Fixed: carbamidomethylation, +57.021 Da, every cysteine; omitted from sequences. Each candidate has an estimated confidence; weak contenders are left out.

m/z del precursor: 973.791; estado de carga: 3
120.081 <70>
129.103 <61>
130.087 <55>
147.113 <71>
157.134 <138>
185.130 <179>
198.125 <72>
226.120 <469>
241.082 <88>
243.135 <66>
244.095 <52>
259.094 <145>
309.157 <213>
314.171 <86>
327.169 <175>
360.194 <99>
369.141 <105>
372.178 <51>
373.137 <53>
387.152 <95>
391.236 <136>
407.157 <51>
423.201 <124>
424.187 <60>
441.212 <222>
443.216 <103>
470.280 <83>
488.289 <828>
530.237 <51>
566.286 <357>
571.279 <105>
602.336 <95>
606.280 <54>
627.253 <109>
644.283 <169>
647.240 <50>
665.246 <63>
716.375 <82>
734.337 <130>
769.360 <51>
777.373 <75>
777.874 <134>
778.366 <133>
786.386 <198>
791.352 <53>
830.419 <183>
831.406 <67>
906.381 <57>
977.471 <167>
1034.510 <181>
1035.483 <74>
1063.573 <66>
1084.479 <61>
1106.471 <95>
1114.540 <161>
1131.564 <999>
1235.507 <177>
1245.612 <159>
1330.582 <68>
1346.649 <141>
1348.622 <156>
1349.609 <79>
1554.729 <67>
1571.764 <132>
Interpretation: ALEEQYGGEEELPQTNPGFNNNPPFK
How sure: confident, 99%
Molecular formula: C129H187N33O45
Calculated monoisotopic mass: 2918.3359 Da
Cleavages seen: 19 of 25
Peaks accounted for: 120.081 (F immonium), 129.103 (y1-H2O), 130.087 (y1-NH3), 147.113 (y1), 157.134 (a2), 185.130 (b2), 198.125 (internal-PQ-CO), 226.120 (internal-PQ), 241.082 (internal-EE-H2O), 243.135 (internal-LE), 244.095 (internal-GGE), 259.094 (internal-EE), 309.157 (internal-NPP), 314.171 (b3), 327.169 (internal-PQT), 369.141 (internal-EEQ-H2O), 372.178 (internal-LEE), 373.137 (internal-GGEE), 387.152 (internal-EEQ), 391.236 (y3), 407.157 (internal-YGGE), 423.201 (internal-NNPP), 441.212 (internal-PQTN), 443.216 (b4), 470.280 (y4-H2O), 488.289 (y4), 530.237 (internal-PGFNN), 566.286 (y10 2+), 571.279 (b5), 602.336 (y5), 644.283 (internal-PGFNNN), 716.375 (y6), 734.337 (b6), 777.373 (y14-H2O 2+), 777.874 (y14-NH3 2+), 786.386 (y14 2+), 791.352 (b7), 830.419 (y7), 1034.510 (y9), 1106.471 (b10), 1114.540 (y10-NH3), 1131.564 (y10), 1235.507 (b11), 1245.612 (y11), 1330.582 (b12-H2O), 1346.649 (y12), 1554.729 (y14-NH3), 1571.764 (y14)

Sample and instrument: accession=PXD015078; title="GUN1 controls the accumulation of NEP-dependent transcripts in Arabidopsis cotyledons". Sample: Arabidopsis thaliana. Proteolysis was carried out with trypsin. The spectra were recorded on Q Exactive.